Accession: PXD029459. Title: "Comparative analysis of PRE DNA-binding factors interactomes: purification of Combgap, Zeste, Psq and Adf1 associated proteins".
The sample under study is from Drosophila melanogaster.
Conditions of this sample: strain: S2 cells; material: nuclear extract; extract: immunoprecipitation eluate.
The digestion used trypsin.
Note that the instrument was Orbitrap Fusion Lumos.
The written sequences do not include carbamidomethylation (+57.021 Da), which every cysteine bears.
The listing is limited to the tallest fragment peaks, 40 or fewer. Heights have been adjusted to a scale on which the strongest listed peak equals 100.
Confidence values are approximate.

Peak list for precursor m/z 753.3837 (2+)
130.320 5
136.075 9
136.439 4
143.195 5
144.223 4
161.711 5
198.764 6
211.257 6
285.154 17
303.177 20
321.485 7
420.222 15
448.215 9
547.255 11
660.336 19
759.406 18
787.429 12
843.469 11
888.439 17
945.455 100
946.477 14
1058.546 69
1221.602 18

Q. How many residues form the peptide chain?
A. 13 amino acid residues.

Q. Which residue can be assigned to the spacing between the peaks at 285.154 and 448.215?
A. With a residue mass of 163.063, tyrosine (Y) matches the gap of 163.061.

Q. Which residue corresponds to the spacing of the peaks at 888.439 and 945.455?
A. The two peaks differ by 57.016; this matches glycine (G), residue mass 57.021.

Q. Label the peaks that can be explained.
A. 136.075 -> imm. Y; 285.154 -> b3; 303.177 -> y2; 420.222 -> a4; 448.215 -> b4; 547.255 -> y4; 660.336 -> y5; 759.406 -> y6; 888.439 -> y7; 945.455 -> y8; 1058.546 -> y9; 1221.602 -> y10

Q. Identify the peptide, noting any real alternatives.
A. VANYLGEVLEDQR
Assignment confidence: high

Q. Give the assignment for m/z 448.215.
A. The peak at m/z 448.215 belongs to b4, i.e. the first 4 residues (VANY), charge 1+.